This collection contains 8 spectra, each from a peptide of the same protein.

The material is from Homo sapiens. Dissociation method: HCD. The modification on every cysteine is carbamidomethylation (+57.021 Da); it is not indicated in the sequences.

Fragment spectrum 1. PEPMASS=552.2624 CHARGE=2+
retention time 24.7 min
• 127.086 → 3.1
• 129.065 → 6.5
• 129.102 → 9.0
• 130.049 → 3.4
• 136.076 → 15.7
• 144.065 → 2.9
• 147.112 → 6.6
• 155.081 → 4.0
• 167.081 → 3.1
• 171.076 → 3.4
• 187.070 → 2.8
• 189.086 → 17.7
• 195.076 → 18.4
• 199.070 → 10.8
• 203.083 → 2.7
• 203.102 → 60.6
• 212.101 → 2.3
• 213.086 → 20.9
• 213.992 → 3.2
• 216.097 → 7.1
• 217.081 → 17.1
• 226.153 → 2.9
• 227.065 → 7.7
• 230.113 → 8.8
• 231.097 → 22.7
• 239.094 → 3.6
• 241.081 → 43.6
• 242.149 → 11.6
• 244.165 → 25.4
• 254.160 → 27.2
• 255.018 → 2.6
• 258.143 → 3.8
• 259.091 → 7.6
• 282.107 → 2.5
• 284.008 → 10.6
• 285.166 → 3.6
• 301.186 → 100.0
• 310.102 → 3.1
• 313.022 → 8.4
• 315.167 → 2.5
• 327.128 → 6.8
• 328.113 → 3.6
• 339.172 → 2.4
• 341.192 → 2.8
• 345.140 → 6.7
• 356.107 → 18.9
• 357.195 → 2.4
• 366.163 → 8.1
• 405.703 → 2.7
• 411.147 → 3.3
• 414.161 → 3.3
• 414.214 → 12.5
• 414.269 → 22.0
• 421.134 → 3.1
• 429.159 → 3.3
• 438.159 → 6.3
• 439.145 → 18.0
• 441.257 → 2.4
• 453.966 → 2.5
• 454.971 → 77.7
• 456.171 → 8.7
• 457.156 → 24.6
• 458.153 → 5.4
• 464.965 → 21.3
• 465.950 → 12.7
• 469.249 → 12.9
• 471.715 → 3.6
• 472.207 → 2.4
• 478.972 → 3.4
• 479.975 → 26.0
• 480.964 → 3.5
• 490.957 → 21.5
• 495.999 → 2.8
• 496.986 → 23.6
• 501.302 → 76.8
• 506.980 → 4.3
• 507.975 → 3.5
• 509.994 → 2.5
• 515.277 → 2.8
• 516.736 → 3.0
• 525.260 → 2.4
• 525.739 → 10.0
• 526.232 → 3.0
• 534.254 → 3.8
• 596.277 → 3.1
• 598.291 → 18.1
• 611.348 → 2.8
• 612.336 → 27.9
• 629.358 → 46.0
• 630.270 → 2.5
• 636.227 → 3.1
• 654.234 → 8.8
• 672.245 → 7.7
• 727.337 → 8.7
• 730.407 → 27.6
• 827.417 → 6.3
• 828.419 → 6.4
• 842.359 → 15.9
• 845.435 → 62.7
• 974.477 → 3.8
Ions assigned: 147.112 (y1+ +K), 244.165 (y2+ +P), 301.186 (y3+ +G), 414.269 (y4+ +I), 501.302 (y5+ +S), 629.358 (y6+ +Q), 730.407 (y7+ +T), 845.435 (y8+ +D), 974.477 (y9+ +E), 259.091 (b2+ +EE), 129.102 (y1-H2O+), 226.153 (y2-H2O+), 242.149 (y5-H2O++), 611.348 (y6-H2O+), 612.336 (y6-NH3+), 357.195 (y7-NH3++), 827.417 (y8-H2O+), 414.214 (y8-H2O++), 241.081 (b2-H2O+), 356.107 (b3-H2O+), 457.156 (b4-H2O+), 672.245 (b6-H2O+), 842.359 (b8-H2O+), 231.097 (a2+), 127.086 (internal-GP-CO), 155.081 (internal-GP), 189.086 (internal-DT-CO), 199.070 (internal-DT-H2O), 212.101 (internal-TQ-H2O), 216.097 (internal-QS), 217.081 (internal-DT), 230.113 (internal-TQ), 258.143 (internal-SIG), 327.128 (internal-DTQ-H2O), 345.140 (internal-DTQ), 828.419 (y8-H2O+ isotope)
Possible sequences:
* EEDTQSIGPK: 99%

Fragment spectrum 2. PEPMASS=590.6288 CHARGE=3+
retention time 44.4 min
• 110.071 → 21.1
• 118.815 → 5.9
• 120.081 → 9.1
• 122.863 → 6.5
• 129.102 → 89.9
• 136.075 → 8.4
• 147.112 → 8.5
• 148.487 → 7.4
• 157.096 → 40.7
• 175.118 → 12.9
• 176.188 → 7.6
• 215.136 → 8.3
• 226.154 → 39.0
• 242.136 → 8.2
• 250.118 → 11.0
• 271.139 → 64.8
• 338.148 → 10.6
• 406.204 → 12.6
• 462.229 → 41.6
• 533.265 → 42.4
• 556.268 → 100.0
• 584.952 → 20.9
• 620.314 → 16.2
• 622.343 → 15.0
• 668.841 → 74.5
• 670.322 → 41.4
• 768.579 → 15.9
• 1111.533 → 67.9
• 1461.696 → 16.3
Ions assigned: 175.118 (y1+ +R), 462.229 (y4+ +EAS), 533.265 (y5+ +A), 670.322 (y6+ +H), 1111.533 (y10+), 556.268 (y10++), 620.314 (y11++ +K), 668.841 (y12++ +P), 157.096 (b2+ +GV), 271.139 (b3+ +N), 129.102 (a2+), 584.952 (parent-NH3+++), 226.154 (internal-PK), 110.071 (immonium H), 136.075 (immonium Y)
Possible sequences:
* GVNYPKPMVNHAEASR: 99%

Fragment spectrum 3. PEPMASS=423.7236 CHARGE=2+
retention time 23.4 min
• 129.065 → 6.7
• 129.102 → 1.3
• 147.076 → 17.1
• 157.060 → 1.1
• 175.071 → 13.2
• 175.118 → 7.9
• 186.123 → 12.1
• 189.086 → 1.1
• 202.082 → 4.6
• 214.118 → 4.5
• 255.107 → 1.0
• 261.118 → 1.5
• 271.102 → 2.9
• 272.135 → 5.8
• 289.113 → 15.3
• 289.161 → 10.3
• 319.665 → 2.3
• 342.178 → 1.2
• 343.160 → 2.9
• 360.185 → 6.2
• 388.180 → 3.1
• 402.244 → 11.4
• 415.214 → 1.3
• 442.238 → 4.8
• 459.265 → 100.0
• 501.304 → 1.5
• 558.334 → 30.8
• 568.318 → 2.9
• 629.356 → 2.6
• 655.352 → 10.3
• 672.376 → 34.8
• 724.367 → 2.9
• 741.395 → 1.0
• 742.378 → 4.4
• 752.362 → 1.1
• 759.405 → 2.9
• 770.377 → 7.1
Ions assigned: 175.118 (y1+ +R), 289.161 (y2+ +N), 402.244 (y3+ +I), 459.265 (y4+ +G), 558.334 (y5+ +V), 672.376 (y6+ +N), 759.405 (y7+ +S), 175.071 (b2+ +SS), 289.113 (b3+ +N), 388.180 (b4+ +V), 272.135 (y2-NH3+), 442.238 (y4-NH3+), 655.352 (y6-NH3+), 741.395 (y7-H2O+), 742.378 (y7-NH3+), 157.060 (b2-H2O+), 271.102 (b3-H2O+), 147.076 (a2+), 261.118 (a3+), 360.185 (a4+), 415.214 (parent-NH3++), 186.123 (internal-NV-CO), 202.082 (internal-SN), 214.118 (internal-NV)
Possible sequences:
* SSNVGINR: 99%

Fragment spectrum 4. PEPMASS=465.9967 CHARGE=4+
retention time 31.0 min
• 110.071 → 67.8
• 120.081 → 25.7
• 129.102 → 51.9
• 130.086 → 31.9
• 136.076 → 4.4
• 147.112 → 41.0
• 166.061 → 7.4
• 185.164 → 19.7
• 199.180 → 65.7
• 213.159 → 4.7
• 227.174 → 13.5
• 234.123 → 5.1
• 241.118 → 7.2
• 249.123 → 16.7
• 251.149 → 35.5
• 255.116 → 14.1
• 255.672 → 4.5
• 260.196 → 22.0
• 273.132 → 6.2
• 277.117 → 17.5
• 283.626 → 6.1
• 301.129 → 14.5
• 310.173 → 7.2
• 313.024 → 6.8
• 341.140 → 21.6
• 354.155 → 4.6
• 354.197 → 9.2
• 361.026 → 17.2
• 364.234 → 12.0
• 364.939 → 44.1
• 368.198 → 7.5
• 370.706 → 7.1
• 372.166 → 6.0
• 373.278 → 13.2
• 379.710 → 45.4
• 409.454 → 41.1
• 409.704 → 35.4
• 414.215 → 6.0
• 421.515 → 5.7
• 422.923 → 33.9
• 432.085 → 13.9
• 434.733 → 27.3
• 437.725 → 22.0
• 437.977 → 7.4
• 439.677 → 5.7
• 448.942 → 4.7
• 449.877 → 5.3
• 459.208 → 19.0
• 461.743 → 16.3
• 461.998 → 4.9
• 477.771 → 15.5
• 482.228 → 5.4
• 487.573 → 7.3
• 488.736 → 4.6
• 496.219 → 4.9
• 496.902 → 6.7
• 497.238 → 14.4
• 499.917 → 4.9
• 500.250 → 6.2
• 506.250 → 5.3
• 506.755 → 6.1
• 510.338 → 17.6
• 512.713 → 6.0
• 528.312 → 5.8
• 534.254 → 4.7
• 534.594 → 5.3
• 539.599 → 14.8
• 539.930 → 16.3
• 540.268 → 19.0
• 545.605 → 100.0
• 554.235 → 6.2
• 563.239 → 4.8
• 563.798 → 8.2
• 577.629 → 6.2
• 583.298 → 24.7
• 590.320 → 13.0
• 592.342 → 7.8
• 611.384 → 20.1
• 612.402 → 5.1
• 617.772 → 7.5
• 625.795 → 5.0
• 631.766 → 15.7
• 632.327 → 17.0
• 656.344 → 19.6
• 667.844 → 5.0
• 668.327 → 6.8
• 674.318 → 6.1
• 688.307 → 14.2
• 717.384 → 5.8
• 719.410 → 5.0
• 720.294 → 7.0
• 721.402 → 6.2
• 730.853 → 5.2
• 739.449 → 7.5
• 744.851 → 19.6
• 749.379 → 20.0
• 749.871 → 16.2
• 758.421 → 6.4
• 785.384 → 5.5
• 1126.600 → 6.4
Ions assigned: 147.112 (y1+ +K), 260.196 (y2+ +L), 373.278 (y3+ +L), 510.338 (y4+ +H), 255.672 (y4++), 611.384 (y5+ +T), 739.449 (y6+ +Q), 477.771 (y8++ +SQ), 563.798 (y10++ +GD), 632.327 (y11++ +H), 667.844 (y12++ +A), 749.379 (y13++ +Y), 499.917 (y13+++), 545.605 (y14+++ +H), 409.454 (y14++++), 583.298 (y15+++ +L), 437.725 (y15++++), 227.174 (b2+ +IL), 364.234 (b3+ +H), 368.198 (b6++ +YAH), 625.795 (b11++), 744.851 (b13++ +TH), 496.902 (b13+++), 534.594 (b14+++ +L), 129.102 (y1-H2O+), 130.086 (y1-NH3+), 717.384 (b6-H2O+), 488.736 (b9-H2O++), 199.180 (a2+), 461.743 (parent-NH3++++), 372.166 (internal-HYA), 414.215 (internal-LHY), 110.071 (immonium H), 136.076 (immonium Y), 409.704 (y14++++ isotope), 437.977 (y15++++ isotope), 461.998 (parent-NH3++++ isotope), 500.250 (y13+++ isotope)
Possible sequences:
* ILHYAHGDSQQTHLLK: 99%

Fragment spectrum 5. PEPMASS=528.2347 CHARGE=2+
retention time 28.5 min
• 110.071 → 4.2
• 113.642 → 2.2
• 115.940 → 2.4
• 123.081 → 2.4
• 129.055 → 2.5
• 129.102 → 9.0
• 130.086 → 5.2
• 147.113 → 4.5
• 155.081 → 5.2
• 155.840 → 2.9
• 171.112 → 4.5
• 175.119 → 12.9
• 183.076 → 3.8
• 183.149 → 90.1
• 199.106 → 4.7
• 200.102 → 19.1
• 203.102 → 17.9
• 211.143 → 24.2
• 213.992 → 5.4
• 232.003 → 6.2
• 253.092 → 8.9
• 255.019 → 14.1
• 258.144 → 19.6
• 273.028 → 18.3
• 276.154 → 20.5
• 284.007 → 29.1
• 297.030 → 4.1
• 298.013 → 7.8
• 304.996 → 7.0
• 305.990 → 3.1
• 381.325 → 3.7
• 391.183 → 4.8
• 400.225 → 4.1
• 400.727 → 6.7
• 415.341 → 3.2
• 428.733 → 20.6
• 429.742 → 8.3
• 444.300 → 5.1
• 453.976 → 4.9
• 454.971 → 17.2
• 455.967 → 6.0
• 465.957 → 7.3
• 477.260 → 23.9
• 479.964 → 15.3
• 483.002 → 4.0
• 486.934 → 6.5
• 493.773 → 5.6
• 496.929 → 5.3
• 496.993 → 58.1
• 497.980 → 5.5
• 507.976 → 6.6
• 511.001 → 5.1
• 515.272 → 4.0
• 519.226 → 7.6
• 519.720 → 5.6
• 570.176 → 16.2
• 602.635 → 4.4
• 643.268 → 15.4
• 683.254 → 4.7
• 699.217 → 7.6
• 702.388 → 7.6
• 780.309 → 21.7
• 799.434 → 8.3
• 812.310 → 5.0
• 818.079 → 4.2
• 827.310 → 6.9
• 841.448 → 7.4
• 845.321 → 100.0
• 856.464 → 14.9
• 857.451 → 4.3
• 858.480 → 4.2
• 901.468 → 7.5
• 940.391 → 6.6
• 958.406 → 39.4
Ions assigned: 147.113 (y1+ +K), 276.154 (y2+ +E), 391.183 (y3+ +D), 643.268 (y5+ +DH), 845.321 (y7+ +SD), 958.406 (y8+ +L), 211.143 (b2+ +PL), 780.309 (b7+), 129.102 (y1-H2O+), 130.086 (y1-NH3+), 258.144 (y2-H2O+), 827.310 (y7-H2O+), 940.391 (y8-H2O+), 183.149 (a2+), 519.226 (parent-H2O++), 519.720 (parent-NH3++), 253.092 (internal-DH), 110.071 (immonium H)
Possible sequences:
* PLSDDHDEK: 99%

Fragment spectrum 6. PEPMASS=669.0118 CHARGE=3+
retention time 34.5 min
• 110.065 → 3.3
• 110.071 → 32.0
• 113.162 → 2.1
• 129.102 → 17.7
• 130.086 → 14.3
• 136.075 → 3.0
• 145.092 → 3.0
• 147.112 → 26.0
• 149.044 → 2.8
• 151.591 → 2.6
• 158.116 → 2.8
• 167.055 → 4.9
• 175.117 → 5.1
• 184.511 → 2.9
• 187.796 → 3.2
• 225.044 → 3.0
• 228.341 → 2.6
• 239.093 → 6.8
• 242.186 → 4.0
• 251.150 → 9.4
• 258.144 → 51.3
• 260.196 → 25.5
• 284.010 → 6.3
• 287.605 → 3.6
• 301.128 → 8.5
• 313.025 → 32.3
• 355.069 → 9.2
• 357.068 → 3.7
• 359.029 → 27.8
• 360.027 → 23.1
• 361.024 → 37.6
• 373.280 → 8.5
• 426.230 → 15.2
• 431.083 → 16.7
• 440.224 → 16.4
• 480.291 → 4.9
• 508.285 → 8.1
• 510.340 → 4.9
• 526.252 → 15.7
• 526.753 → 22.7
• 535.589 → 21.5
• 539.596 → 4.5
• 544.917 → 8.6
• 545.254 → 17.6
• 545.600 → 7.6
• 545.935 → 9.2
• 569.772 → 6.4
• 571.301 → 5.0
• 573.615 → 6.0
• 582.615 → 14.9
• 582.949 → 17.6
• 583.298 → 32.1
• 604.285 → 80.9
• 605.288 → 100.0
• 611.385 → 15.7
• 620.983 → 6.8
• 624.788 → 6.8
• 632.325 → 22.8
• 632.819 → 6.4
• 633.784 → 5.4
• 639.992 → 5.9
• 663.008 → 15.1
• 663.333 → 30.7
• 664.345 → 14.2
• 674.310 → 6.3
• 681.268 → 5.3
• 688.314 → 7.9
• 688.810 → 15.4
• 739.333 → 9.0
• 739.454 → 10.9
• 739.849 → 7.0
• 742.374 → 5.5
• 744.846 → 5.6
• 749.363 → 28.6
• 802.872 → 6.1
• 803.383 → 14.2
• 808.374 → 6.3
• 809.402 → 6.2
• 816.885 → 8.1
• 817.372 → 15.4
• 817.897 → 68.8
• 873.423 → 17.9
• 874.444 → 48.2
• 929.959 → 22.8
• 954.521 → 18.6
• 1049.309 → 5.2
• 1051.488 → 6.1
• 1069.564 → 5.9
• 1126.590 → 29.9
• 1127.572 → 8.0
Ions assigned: 147.112 (y1+ +K), 260.196 (y2+ +L), 373.280 (y3+ +L), 510.340 (y4+ +H), 611.385 (y5+ +T), 739.454 (y6+ +Q), 954.521 (y8+ +SQ), 1069.564 (y9+ +D), 1126.590 (y10+ +G), 632.325 (y11++ +H), 749.363 (y13++ +YA), 817.897 (y14++ +H), 874.444 (y15++ +L), 583.298 (y15+++), 258.144 (b3+ +SGI), 508.285 (b5+ +LH), 742.374 (b7+ +YA), 440.224 (b8++ +H), 1051.488 (b10+ +GD), 526.252 (b10++), 569.772 (b11++ +S), 633.784 (b12++ +Q), 816.885 (b15++ +QTH), 873.423 (b16++ +L), 929.959 (b17++ +L), 129.102 (y1-H2O+), 130.086 (y1-NH3+), 242.186 (y2-H2O+), 809.402 (y14-NH3++), 624.788 (b12-H2O++), 688.810 (b13-H2O++), 739.333 (b14-H2O++), 739.849 (b14-NH3++), 808.374 (b15-NH3++), 480.291 (a5+), 663.008 (parent-H2O+++), 663.333 (parent-NH3+++), 251.150 (internal-LH), 301.128 (internal-HY), 110.071 (immonium H), 136.075 (immonium Y)
Possible sequences:
* SGILHYAHGDSQQTHLLK: 99%

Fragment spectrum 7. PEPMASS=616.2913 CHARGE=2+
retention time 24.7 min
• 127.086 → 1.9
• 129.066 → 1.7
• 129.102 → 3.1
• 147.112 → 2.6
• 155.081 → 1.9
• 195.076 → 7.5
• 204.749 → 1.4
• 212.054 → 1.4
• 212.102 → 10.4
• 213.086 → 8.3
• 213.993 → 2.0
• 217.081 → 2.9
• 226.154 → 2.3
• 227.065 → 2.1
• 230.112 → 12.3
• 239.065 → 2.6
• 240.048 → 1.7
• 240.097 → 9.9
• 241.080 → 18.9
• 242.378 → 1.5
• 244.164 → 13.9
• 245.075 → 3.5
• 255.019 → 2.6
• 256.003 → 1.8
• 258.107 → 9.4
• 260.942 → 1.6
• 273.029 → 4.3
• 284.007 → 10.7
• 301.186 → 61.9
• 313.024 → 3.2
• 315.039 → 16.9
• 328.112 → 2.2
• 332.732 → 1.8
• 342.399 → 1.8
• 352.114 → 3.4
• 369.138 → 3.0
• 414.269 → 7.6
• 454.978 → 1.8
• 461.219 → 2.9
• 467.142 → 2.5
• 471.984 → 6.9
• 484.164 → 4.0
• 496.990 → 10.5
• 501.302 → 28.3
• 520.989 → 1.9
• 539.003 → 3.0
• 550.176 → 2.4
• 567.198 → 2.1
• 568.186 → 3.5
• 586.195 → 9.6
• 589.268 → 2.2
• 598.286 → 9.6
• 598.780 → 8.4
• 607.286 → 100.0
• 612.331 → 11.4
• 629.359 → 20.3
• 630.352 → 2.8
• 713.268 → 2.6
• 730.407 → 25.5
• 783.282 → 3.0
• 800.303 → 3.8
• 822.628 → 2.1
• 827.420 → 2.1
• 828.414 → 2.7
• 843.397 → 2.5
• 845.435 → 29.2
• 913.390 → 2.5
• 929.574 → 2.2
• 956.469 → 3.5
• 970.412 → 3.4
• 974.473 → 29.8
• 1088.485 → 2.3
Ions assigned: 147.112 (y1+ +K), 244.164 (y2+ +P), 301.186 (y3+ +G), 414.269 (y4+ +I), 501.302 (y5+ +S), 629.359 (y6+ +Q), 730.407 (y7+ +T), 845.435 (y8+ +D), 974.473 (y9+ +E), 258.107 (b2+ +QE), 129.102 (y1-H2O+), 226.154 (y2-H2O+), 612.331 (y6-NH3+), 827.420 (y8-H2O+), 828.414 (y8-NH3+), 956.469 (y9-H2O+), 240.097 (b2-H2O+), 241.080 (b2-NH3+), 369.138 (b3-H2O+), 484.164 (b4-H2O+), 586.195 (b5-NH3+), 713.268 (b6-H2O+), 800.303 (b7-H2O+), 913.390 (b8-H2O+), 970.412 (b9-H2O+), 230.112 (a2+), 607.286 (parent-H2O++), 127.086 (internal-GP-CO), 155.081 (internal-GP), 217.081 (internal-DT), 227.065 (internal-ED-H2O), 245.075 (internal-ED)
Possible sequences:
* QEEDTQSIGPK: 99%

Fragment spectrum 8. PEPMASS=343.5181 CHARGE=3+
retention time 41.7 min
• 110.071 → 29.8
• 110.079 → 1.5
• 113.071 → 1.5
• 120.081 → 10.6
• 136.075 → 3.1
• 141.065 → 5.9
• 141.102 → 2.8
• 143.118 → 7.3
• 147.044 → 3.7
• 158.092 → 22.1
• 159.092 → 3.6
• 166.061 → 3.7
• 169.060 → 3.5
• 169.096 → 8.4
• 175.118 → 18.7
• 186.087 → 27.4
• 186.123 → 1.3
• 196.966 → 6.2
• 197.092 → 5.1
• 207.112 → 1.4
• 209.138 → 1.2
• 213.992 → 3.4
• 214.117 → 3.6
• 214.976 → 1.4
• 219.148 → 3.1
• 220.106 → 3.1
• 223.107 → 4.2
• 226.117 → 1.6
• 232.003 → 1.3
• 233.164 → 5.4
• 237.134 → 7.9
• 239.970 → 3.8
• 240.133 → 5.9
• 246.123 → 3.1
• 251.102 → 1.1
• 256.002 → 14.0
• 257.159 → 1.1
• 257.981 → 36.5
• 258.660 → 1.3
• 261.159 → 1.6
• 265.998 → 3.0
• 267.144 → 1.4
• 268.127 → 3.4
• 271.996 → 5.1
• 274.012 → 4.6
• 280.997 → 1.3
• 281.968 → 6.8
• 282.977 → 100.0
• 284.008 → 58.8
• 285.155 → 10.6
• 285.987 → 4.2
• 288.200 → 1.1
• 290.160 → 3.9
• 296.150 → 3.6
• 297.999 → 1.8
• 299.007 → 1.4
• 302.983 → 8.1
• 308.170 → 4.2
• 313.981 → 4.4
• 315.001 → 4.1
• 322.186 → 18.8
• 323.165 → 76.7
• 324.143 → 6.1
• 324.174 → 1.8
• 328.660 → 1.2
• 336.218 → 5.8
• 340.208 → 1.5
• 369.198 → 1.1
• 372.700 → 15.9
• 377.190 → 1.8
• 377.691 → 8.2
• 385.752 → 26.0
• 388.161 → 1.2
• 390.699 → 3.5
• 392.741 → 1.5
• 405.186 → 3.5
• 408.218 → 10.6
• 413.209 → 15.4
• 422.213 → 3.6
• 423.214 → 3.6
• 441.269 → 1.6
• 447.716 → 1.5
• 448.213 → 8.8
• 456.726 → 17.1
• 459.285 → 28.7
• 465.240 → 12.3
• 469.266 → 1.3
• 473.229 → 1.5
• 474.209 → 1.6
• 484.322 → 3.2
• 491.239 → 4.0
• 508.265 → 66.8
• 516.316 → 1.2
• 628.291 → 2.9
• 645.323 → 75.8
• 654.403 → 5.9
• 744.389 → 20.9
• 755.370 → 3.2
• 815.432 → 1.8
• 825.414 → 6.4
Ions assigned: 175.118 (y1+ +R), 322.186 (y2+ +F), 508.265 (y3+ +W), 645.323 (y4+ +H), 323.165 (y4++), 744.389 (y5+ +V), 372.700 (y5++), 815.432 (y6+ +A), 408.218 (y6++), 465.240 (y7++ +N), 214.117 (b2+ +VN), 285.155 (b3+ +A), 158.092 (y1-NH3+), 491.239 (y3-NH3+), 246.123 (y3-NH3++), 628.291 (y4-NH3+), 456.726 (y7-NH3++), 197.092 (b2-NH3+), 267.144 (b3-H2O+), 268.127 (b3-NH3+), 186.123 (a2+), 257.159 (a3+), 186.087 (internal-NA), 209.138 (internal-VH-CO), 237.134 (internal-VH), 296.150 (internal-HW-CO), 308.170 (internal-AVH), 324.143 (internal-HW), 422.213 (internal-NAVH), 423.214 (internal-VHW), 110.071 (immonium H), 120.081 (immonium F), 159.092 (immonium W)
Possible sequences:
* VNAVHWFR: 99%

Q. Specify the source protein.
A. Cryptochrome-1 (CRY1, Q16526).

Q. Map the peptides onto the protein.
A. VNAVHWFR (3-10), SSNVGINR (44-51), PLSDDHDEK (181-189), GVNYPKPMVNHAEASR (463-478), SGILHYAHGDSQQTHLLK (534-551), ILHYAHGDSQQTHLLK (536-551), QEEDTQSIGPK (569-579), EEDTQSIGPK (570-579).

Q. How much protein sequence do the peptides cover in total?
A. 70 of 586 residues covered (12%).